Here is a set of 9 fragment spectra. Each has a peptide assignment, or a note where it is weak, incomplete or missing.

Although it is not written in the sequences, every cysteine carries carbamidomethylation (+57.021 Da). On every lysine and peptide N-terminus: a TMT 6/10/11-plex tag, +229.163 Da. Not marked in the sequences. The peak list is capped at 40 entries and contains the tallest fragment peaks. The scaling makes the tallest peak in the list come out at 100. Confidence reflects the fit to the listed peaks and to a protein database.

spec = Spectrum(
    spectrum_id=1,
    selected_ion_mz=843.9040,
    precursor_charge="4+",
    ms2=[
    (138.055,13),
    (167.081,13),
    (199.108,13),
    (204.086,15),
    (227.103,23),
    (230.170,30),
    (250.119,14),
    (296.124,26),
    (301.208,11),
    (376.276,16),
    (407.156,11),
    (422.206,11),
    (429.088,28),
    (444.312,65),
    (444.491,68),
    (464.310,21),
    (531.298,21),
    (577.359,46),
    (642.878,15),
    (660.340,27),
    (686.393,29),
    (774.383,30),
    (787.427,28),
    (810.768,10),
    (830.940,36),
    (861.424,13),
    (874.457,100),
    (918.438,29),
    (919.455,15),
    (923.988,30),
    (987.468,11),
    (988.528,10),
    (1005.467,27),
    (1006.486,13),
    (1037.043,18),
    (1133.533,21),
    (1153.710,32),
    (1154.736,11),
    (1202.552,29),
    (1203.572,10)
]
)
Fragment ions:
mz,ion
376.276,y1
464.310,y4++
1153.710,y6
577.359,y6++
642.878,y7++
686.393,y8++
787.427,y10++
830.940,y11++
874.457,y12++
923.988,y13++
1037.043,y15++
301.208,b1
531.298,b3
660.340,b4
774.383,b5
861.424,b6
918.438,b7
1005.467,b8
1133.533,b9
987.468,b8-H2O
1202.552,b10-H3PO4
199.108,int(PE-CO)
227.103,int(PE)
230.170,intact tag
Shortlist:
- ATEENSGSQS[Phospho]PEVSSSDSMPEGHKK (98%)
Mods: phosphorylation on S10
Chemical formula: C127[13C]12H226N34[15N]3O55PS
Precursor error: +2.1 ppm
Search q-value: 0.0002
Species: Rattus norvegicus

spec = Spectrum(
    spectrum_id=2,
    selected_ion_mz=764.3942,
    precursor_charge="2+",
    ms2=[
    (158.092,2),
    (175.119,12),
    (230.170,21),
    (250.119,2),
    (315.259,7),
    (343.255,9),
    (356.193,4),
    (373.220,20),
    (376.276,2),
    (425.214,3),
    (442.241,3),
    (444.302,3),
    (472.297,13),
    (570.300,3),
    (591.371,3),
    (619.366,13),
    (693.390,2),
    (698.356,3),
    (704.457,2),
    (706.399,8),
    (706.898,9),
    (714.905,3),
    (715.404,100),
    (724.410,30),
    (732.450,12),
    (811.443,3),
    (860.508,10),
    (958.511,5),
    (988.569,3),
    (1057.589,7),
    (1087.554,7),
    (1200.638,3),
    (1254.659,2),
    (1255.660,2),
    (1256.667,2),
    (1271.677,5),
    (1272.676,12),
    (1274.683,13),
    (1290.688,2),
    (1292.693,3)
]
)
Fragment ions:
mz,ion
175.119,y1
373.220,y3
343.255,b1
472.297,b2
619.366,b3
732.450,b4
860.508,b5
988.569,b6
158.092,y1-NH3
356.193,y3-NH3
442.241,y4-H3PO4
570.300,y5-H3PO4
698.356,y6-H3PO4
811.443,y7-H3PO4
958.511,y8-H3PO4
1087.554,y9-H3PO4
1057.589,b7-H3PO4
315.259,a1
444.302,a2
591.371,a3
704.457,a4
715.404,parent-H3PO4++
230.170,intact tag
Shortlist:
- LEFIQQS[Phospho]PTR (99%)
Mods: phosphorylation on S7
Chemical formula: C62[13C]4H108N16[15N]O22P
Precursor error: +2.7 ppm
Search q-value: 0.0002

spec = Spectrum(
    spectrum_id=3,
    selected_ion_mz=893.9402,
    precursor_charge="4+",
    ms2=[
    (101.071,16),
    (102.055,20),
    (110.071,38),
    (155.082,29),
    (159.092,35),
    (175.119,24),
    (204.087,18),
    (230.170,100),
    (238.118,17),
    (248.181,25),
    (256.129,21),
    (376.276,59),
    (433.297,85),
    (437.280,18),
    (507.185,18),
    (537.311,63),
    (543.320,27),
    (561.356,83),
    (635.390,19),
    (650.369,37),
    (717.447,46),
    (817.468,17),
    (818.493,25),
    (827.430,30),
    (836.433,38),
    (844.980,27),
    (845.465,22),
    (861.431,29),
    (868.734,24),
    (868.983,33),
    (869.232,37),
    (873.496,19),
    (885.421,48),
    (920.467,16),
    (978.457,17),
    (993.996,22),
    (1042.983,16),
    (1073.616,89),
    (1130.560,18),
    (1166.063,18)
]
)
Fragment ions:
mz,ion
376.276,y1
433.297,y2
561.356,y3
717.447,y5
818.493,y6
1073.616,y9
537.311,y9++
437.280,b4++
543.320,b6++
650.369,b8++
885.421,b12++
978.457,b13++
1042.983,b14++
836.433,b12-H3PO4++
993.996,b14-H3PO4++
1166.063,b18-H3PO4++
155.082,int(PG)
238.118,int(PGT-H2O)
256.129,int(PGT)
101.071,imm. Q
102.055,imm. E
159.092,imm. W
230.170,intact tag
Shortlist:
- GTQKPDVDSS[Phospho]SEWESEGAAPGTTGVQGK (40%)
- GTQKPDVDSSS[Phospho]EWESEGAAPGTTGVQGK (30%)
- GTQKPDVDS[Phospho]SSEWESEGAAPGTTGVQGK (30%)

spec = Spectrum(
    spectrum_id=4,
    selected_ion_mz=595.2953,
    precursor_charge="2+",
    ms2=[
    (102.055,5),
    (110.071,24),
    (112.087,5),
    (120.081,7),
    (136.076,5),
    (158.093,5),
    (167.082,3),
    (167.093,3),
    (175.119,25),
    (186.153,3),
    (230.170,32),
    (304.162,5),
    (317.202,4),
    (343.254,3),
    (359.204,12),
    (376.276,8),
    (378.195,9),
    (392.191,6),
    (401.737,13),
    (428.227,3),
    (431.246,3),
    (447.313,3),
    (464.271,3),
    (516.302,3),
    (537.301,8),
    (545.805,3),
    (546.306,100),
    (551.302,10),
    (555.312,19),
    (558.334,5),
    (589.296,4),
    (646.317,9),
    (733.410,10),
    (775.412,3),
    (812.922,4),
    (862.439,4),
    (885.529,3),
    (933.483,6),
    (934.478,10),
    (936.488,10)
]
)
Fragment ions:
mz,ion
175.119,y1
359.204,y3
317.202,b1
464.271,b2
551.302,b3
158.093,y1-NH3
428.227,y4-H3PO4
775.412,y7-H3PO4
733.410,b5-H3PO4
546.306,parent-H3PO4++
112.087,imm. R-NH3
120.081,imm. F
230.170,intact tag
Shortlist:
- SFSIS[Phospho]PSR (99%)
Mods: phosphorylation on S5
Chemical formula: C46[13C]4H82N12[15N]O18P
Precursor error: +1.5 ppm
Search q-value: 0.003
Species: Rattus norvegicus

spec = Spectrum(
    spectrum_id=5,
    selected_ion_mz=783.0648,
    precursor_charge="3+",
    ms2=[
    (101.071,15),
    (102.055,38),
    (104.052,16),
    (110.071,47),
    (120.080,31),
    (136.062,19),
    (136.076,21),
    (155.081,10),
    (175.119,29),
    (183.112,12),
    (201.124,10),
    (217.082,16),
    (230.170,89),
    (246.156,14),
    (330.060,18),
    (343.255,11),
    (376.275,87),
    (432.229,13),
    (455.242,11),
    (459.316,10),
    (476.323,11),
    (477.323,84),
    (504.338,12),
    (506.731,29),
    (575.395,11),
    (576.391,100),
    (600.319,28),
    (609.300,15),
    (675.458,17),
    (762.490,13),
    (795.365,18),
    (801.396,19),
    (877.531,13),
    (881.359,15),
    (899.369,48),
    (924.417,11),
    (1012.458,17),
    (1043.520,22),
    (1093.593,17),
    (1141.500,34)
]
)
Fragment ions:
mz,ion
376.275,y1
477.323,y2
576.391,y3
675.458,y4
762.490,y5
1093.593,y8
432.229,b2
899.369,b6
1012.458,b7
1141.500,b8
459.316,y2-H2O
600.319,b4-H3PO4
801.396,b6-H3PO4
881.359,b6-H2O
1043.520,b8-H3PO4
183.112,int(LS-H2O)
201.124,int(LS)
217.082,int(SE)
102.055,imm. E
230.170,intact tag
Shortlist:
- SDS[Phospho]VSNLELSEDSVVTK (85%)
- SDSVS[Phospho]NLELSEDSVVTK (15%)
Mods: phosphorylation on S3
Chemical formula: C90[13C]8H166N21[15N]2O40P
Precursor error: +5.0 ppm
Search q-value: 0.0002

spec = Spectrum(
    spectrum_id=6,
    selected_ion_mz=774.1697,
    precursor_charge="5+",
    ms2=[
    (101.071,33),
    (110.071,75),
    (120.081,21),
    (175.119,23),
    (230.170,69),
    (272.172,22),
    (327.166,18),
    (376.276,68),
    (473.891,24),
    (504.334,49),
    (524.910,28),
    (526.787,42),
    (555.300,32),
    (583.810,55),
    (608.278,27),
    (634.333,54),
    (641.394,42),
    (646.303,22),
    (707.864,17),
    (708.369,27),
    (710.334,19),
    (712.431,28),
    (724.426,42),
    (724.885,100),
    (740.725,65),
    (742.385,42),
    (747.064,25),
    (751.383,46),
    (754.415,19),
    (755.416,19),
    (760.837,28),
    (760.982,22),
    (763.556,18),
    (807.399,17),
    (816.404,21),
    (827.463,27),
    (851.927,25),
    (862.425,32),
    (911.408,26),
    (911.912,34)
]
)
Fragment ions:
mz,ion
376.276,y1
504.334,y2
641.394,y3
712.431,y4
827.463,y5
526.787,y7++
555.300,y8++
583.810,y9++
634.333,y10++
707.864,y11++
751.383,y12++
646.303,b9++
710.334,b10++
473.891,b10+++
742.385,y12-H2O++
807.399,y13-NH3++
911.408,b14-H2O++
911.912,b14-NH3++
327.166,int(PTQ)
101.071,imm. Q
110.071,imm. H
120.081,imm. F
230.170,intact tag
708.369,y11++ 13C
Shortlist:
- RTNSDS[Phospho]ALHQSTMTPTQAESFTGGPQDAHQK (60%)
- RTNS[Phospho]DSALHQSTMTPTQAESFTGGPQDAHQK (20%)
- RT[Phospho]NSDSALHQSTMTPTQAESFTGGPQDAHQK (5%)
- another sequence or form (15%)

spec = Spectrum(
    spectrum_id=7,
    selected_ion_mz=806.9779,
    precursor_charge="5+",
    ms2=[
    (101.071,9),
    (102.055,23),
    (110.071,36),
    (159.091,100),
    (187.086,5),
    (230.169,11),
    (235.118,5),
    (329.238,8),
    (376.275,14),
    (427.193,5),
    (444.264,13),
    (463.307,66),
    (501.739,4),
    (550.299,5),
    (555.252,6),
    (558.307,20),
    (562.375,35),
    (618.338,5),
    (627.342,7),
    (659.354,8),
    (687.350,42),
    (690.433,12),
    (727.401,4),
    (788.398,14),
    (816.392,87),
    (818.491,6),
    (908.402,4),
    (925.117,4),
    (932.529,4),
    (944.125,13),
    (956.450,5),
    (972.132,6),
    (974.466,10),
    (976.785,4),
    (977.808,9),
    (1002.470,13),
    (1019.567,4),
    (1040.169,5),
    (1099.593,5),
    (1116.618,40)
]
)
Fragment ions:
mz,ion
376.275,y1
463.307,y2
562.375,y3
690.433,y4
818.491,y5
932.529,y6
1019.567,y7
1116.618,y8
627.342,y9++
727.401,y11++
976.785,y25+++
329.238,b1
444.264,b2
558.307,b3
687.350,b4
816.392,b5
1002.470,b6
1099.593,y8-NH3
550.299,y8-NH3++
618.338,y9-H2O++
659.354,a4
788.398,a5
235.118,int(HP)
427.193,int(PSNQ)
555.252,int(PSNQQ)
101.071,imm. Q
102.055,imm. E
110.071,imm. H
159.091,imm. W
230.169,intact tag
Shortlist:
- VDNEEWTGGGGHS[Phospho]REAVDDQESLHPSNQQVSK (45%)
- VDNEEWTGGGGHSREAVDDQES[Phospho]LHPSNQQVSK (35%)
- VDNEEWT[Phospho]GGGGHSREAVDDQESLHPSNQQVSK (20%)
Species: Rattus norvegicus

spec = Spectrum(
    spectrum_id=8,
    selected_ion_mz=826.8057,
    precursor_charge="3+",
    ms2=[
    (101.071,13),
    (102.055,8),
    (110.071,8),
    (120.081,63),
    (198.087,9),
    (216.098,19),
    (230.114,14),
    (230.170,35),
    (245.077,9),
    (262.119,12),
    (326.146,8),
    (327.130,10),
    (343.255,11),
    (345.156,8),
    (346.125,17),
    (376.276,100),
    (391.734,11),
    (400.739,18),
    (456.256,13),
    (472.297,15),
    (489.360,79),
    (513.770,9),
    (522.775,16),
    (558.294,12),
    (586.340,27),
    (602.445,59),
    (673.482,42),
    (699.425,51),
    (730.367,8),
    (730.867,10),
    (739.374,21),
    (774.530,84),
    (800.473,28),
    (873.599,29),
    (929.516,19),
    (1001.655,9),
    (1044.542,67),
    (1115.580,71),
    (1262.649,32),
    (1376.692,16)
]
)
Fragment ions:
mz,ion
376.276,y1
489.360,y2
602.445,y3
673.482,y4
774.530,y5
873.599,y6
1001.655,y7
343.255,b1
472.297,b2
586.340,b3
699.425,b4
800.473,b5
929.516,b6
1044.542,b7
1115.580,b8
1262.649,b9
1376.692,b10
198.087,int(NT-H2O)
216.098,int(NT)
230.114,int(TQ)
245.077,int(ED)
262.119,int(FN)
346.125,int(TED)
101.071,imm. Q
102.055,imm. E
120.081,imm. F
230.170,intact tag
Shortlist:
- IENLTEDAFNTQVTALIK (99%)
Mods: only the fixed ones
Chemical formula: C105[13C]8H186N24[15N]2O35
Precursor error: +6.8 ppm
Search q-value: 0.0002
Species: Rattus norvegicus

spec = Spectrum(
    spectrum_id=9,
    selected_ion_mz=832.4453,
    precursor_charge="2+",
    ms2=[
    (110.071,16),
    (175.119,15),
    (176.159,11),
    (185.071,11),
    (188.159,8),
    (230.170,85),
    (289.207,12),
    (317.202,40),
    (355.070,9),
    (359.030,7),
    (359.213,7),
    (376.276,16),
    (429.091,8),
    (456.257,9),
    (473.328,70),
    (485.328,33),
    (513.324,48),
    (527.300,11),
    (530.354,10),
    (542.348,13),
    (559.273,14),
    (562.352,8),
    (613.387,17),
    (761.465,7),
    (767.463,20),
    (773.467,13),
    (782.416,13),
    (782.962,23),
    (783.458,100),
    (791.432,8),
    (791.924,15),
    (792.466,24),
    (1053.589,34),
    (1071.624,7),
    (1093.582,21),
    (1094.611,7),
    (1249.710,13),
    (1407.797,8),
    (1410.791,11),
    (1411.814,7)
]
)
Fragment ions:
mz,ion
376.276,y1
473.328,y2
317.202,b1
513.324,b3
542.348,y3-H3PO4
613.387,y4-H3PO4
1053.589,y8-H3PO4
527.300,y8-H3PO4++
1249.710,y10-H3PO4
1093.582,b9-H3PO4
289.207,a1
485.328,a3
783.458,parent-H3PO4++
230.170,intact tag
Shortlist:
- SPVPSQQAS[Phospho]PK (99%)
Mods: phosphorylation on S9
Chemical formula: C64[13C]8H121N16[15N]2O24P
Precursor error: +0.8 ppm
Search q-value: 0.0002
Species: Rattus norvegicus

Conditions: Sample from Rattus norvegicus. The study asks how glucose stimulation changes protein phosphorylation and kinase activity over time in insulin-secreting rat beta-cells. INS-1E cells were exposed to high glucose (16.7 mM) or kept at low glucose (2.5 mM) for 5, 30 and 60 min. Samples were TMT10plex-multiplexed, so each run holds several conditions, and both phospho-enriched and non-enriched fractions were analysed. Protease used: trypsin. Acquisition instrument: LTQ Orbitrap Elite.